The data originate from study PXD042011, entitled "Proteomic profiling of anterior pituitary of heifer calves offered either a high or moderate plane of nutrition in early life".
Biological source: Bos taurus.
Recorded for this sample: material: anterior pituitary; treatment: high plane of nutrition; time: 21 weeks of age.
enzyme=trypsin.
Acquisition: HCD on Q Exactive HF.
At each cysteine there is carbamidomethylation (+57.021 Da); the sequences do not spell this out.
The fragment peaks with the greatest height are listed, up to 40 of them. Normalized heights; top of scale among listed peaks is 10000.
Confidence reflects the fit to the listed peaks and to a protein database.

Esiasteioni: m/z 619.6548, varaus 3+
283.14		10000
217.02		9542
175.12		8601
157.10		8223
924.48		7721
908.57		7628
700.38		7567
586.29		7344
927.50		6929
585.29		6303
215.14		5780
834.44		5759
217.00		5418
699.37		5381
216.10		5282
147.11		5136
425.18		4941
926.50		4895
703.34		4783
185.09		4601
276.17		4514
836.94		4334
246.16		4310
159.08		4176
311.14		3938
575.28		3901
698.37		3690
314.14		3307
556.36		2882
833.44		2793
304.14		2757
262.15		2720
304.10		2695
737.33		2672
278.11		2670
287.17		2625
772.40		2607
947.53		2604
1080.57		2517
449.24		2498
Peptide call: SPEVLRPFDLQEAEAR, 90%
Mods: none
Molecular formula: C81H129N23O27
Error: -0.1 ppm
Taxon: Bos taurus
Measured neutral mass: 1855.943 Da
Assigned peaks: 175.12 y1, 246.16 y2, 575.28 y5, 703.34 y6, 772.40 y13^2+, 836.94 y14^2+, 185.09 b2, 314.14 b3, 926.50 b8, 157.10 a2
Likely also present: RYNSLSILPAALGKPVR (3+, m/z 619.04): 556.36 y5, 834.44 b7, 908.57 y9, 947.53 b8